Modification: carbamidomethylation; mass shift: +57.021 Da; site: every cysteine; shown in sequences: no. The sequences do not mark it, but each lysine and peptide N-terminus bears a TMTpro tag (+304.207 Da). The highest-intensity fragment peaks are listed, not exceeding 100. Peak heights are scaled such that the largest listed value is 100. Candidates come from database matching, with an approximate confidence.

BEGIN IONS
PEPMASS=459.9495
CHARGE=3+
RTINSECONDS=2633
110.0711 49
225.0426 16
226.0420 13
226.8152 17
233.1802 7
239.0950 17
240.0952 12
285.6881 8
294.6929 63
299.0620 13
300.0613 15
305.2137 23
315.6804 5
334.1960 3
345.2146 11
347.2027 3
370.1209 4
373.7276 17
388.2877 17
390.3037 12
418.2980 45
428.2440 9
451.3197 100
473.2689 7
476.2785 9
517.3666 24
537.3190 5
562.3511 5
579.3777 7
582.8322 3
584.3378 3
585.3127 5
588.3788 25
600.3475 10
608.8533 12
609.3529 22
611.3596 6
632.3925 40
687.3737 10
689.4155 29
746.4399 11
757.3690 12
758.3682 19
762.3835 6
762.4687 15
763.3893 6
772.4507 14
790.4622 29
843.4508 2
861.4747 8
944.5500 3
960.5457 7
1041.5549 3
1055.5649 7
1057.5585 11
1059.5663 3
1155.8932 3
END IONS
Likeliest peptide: LVDGTHK
P(correct): 0.99
Alternatives: none close
Modifications: only the fixed ones | Formula: C49[13C]14H106N12[15N]4O17 | Calculated monoisotopic mass: 1376.8273 Da | Cleavages seen: 6 of 6 | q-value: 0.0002 | Measured neutral mass: 1376.827 Da | Order not shown by the fragments: none
Annotated peaks: [(110.0711, "imm H"), (294.6929, "y2++"), (305.2137, "cleaved tag"), (345.2146, "y3++"), (373.7276, "y4++"), (390.3037, "a1"), (418.2980, "b1"), (451.3197, "y1"), (517.3666, "b2"), (588.3788, "y2"), (632.3925, "b3"), (689.4155, "b4"), (762.4687, "a5"), (772.4507, "b5-H2O"), (790.4622, "b5"), (861.4747, "y5"), (960.5457, "y6")]

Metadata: Digestion was done with trypsin. Mass spectrometer: Orbitrap Fusion Lumos.